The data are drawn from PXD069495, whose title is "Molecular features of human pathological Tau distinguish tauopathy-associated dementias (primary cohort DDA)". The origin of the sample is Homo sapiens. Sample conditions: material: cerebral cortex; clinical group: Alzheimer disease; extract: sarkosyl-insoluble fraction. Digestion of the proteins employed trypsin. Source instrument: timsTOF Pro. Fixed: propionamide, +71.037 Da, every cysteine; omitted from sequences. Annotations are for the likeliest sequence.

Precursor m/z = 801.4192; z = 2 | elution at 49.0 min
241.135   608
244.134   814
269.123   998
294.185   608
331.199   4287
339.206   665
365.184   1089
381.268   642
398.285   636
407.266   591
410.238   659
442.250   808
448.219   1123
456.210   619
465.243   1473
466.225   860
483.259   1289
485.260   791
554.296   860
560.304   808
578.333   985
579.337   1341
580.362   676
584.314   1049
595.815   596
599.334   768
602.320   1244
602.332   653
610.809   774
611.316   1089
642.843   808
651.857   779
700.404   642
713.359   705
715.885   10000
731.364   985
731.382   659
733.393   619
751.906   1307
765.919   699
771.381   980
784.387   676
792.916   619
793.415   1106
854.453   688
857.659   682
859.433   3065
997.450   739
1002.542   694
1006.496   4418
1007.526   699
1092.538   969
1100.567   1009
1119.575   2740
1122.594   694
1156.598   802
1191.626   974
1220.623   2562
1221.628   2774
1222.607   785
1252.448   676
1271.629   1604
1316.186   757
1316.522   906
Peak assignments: b3 (269.123), y3 (331.199), b4-NH3 (365.184), b5-H2O (465.243), b5-NH3 (466.225), b5 (483.259), y9 2+ (560.304), b6-H2O (578.333), y5-H2O (584.314), y5 (602.320), y10 2+ (610.809), y10 2+ 13C (611.316), int PITIFQ (700.404), y6-H2O (713.359), y12 2+ (715.885), y6 (731.364), prec-NH3 2+ (792.916), prec-NH3 2+ 13C (793.415), b8-NH3 (854.453), y7 (859.433), y8 (1006.496), y9 (1119.575), b10 (1156.598), y10 (1220.623), y10 13C (1221.628), b11 (1271.629)
Potential peptides:
* GNPITIFQERDPSK	confident, 99%
PTMs: none
Elemental formula: C70H112N20O23
Intensity explained: 62%
Backbone bonds with an ion: 10 of 13
Taxon: Homo sapiens
Peptide ends: one end was not made by the enzyme